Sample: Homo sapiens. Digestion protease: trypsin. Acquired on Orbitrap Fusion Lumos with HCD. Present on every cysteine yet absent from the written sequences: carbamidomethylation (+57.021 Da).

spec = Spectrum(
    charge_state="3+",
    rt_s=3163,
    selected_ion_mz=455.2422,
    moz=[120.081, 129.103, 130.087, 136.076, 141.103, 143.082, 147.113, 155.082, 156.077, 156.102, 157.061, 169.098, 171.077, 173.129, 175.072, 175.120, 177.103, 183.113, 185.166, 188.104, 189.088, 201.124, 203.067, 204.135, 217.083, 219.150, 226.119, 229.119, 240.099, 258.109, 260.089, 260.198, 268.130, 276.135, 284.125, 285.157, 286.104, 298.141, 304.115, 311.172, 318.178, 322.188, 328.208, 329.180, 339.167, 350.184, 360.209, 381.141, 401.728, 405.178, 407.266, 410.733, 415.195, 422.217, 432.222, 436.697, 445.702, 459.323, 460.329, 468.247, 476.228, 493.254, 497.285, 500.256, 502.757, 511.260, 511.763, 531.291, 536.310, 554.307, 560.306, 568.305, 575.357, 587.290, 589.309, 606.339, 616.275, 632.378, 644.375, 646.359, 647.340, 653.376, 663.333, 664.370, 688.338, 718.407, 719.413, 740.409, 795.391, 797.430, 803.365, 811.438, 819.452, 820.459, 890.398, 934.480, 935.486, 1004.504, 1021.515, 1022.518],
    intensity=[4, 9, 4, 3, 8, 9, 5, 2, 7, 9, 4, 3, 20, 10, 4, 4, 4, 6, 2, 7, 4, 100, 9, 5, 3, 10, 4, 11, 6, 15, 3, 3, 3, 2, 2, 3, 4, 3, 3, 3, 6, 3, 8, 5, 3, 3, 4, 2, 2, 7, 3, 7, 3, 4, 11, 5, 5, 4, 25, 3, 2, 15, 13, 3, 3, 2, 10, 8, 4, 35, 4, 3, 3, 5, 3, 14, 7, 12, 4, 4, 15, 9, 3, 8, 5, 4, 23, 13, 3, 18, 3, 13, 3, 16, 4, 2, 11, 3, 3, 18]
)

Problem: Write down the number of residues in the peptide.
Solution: 12 residues in total.

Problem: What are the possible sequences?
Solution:
1. DIISDTSGDFR[Label:13C(6)]K[Label:2H(4)] (very high, 99%)

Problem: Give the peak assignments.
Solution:
120.081 F immonium
201.124 a2
229.119 b2
260.089 internal SGD
286.104 internal SDT-H2O
304.115 internal SDT
360.209 y6^2
401.728 y7-H2O^2
410.733 y7^2
460.329 y3
468.247 y8^2
502.757 y9-H2O^2
511.763 y9^2
568.305 y10^2
575.357 y4
632.378 y5
719.413 y6
820.459 y7
935.486 y8
1004.504 y9-H2O
1022.518 y9